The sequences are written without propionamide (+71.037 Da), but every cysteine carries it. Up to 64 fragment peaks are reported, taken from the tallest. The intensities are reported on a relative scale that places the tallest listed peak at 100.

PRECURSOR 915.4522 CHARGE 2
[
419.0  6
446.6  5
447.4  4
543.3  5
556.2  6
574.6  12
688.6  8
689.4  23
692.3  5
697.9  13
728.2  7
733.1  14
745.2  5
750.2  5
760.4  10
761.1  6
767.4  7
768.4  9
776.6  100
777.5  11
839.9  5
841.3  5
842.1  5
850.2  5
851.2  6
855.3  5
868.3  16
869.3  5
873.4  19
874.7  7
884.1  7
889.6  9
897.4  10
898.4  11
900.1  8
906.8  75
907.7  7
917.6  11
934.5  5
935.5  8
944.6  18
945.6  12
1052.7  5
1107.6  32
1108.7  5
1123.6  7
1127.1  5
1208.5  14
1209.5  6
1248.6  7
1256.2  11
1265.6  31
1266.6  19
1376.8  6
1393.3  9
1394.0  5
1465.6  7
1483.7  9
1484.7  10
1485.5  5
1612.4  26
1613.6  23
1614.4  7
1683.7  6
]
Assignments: b4-H2O (419.0) | y5-H2O (556.2) | y5 (574.6) | y6 (689.4) | y14 2+ (733.1) | y7 (760.4) | y15 2+ (776.6) | b8-H2O (868.3) | y8 (873.4) | parent-H2O 2+ (906.8) | y9 (944.6) | y9 isotope (945.6) | y10 (1107.6) | y10 isotope (1108.7) | b11-H2O (1123.6) | y11 (1208.5) | y11 isotope (1209.5) | y12-NH3 (1248.6) | b12 (1256.2) | y12 (1265.6) | y12 isotope (1266.6) | b14-H2O (1465.6) | b14 (1483.7) | b16 (1683.7)
Ranking:
- YDSAQGTYALADKVEAK - 0.99
Elemental formula: C80H124N20O29 | Theoretical neutral mass: 1828.8843 Da | Error: +3.0 ppm | Share of listed intensity explained: 60% | Precursor neutral mass: 1828.890 Da | Residues the ladder does not order: Y1-D2, A4-Q5, K13-V14, E15-A16

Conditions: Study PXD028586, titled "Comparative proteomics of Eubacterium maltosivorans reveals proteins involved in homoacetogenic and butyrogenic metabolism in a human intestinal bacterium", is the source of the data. The sample was obtained from Eubacterium maltosivorans. Sample details: material: cells; time: late exponential phase. The digest was prepared with trypsin. The measurements used LTQ Orbitrap as the mass spectrometer and CID for fragmentation. Fragment m/z values are accurate only to about 0.5.